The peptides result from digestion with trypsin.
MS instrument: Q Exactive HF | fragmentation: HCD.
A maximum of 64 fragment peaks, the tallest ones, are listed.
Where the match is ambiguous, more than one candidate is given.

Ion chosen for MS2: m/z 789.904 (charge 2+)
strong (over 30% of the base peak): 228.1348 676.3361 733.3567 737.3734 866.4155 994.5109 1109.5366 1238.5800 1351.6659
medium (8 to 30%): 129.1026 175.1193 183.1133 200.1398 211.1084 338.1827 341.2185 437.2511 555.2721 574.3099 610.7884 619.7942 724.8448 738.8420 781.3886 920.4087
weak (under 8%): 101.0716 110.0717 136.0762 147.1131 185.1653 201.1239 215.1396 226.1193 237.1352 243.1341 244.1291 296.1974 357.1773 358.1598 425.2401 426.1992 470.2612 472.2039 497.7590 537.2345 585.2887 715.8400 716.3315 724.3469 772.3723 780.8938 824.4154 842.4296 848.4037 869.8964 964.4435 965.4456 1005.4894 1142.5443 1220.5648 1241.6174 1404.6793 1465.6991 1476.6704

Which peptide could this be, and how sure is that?
INLEDKEYHVYR, probability 0.99

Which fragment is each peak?
* 228.1348 = b2
* 1109.5366 = y8
* 1238.5800 = y9
* 733.3567 = y11²⁺
* 866.4155 = y6
* 737.3734 = y5
* 676.3361 = y10²⁺
* 994.5109 = y7
* 1351.6659 = y10
* 574.3099 = y4
* 175.1193 = y1
* 200.1398 = a2
* 338.1827 = y2
* 341.2185 = b3
* 437.2511 = y3
* 781.3886 = prec-NH3²⁺
* 619.7942 = y9²⁺
* 211.1084 = b2-NH3
* 724.8448 = y11-NH3²⁺
* 610.7884 = y9-H2O²⁺
* 555.2721 = y8²⁺
* 357.1773 = int(NLE)
* 780.8938 = prec-H2O²⁺
* 842.4296 = b7
* 358.1598 = int(LED)
* 472.2039 = int(NLED)
* 110.0717 = immonium H
* 1465.6991 = y11
* 243.1341 = int(LE)
* 244.1291 = int(DK)
* 1220.5648 = y9-H2O
* 497.7590 = y7²⁺
* 724.3469 = y11-H2O²⁺
* 1241.6174 = b10
* 585.2887 = b5
* 136.0762 = immonium Y
* 824.4154 = b7-H2O
* 1142.5443 = b9
* 237.1352 = int(HV)
* 470.2612 = b4
* 1404.6793 = b11
* 215.1396 = int(LE-CO)
* 1005.4894 = b8
* 848.4037 = y6-H2O

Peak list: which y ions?
y1, y2, y3, y4, y5, y6, y7, y8, y9, y10 and y11.

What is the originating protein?
10 kDa heat shock protein, mitochondrial (LOC116296732, A0A6P8I6K1, Actinia tenebrosa), residues 80 to 91.

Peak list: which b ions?
b2, b3, b4, b5, b7, b8, b9, b10 and b11.